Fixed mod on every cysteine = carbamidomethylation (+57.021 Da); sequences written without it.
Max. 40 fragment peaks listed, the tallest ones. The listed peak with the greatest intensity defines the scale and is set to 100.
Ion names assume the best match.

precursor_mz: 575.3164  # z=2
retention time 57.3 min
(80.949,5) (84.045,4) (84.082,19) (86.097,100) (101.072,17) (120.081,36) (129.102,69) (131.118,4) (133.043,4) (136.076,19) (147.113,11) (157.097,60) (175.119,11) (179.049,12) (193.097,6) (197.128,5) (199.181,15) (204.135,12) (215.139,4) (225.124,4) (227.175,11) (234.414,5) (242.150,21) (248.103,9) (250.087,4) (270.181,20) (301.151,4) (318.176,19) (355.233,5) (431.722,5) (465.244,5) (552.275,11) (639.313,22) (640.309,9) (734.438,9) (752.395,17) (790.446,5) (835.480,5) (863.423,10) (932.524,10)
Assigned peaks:
ion	m/z
y1+ +K	147.113
y2+ +G	204.135
y3+ +N	318.176
y4+ +F	465.244
y5+ +S	552.275
y6+ +S	639.313
y7+ +I	752.395
b1+ +[Carbamyl]-L	157.097
b2+ +L	270.181
y3-NH3+	301.151
y8-NH3+	863.423
y8-H2O++	431.722
a1+	129.102
internal LQ	242.150
internal LQI	355.233
Imm-Q-NH3	84.045
Imm-K-NH3	84.082
Imm-L/I	86.097
Imm-Q	101.072
Imm-F	120.081
Best hit: [Carbamyl]-LLQISSFNGK - 99%
Mods: carbamylation on the N-terminus; Molecular formula: C51H84N14O16; Theoretical neutral mass: 1148.6190 Da; Precursor error: -0.6 ppm; Matched intensity: 75%; Bonds covered: 9 of 9; Neutral mass: 1148.618 Da; Residues whose order the peaks leave open: none

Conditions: The sample analysed here came from Homo sapiens. Conditions of this sample: material: lung tissue; clinical group: lung squamous cell carcinoma tumor; method: label-free LC-MS/MS, Q Exactive, basic reversed-phase fractionation; fraction: bRPLC fraction 09. enzyme=trypsin. Fragmentation | HCD.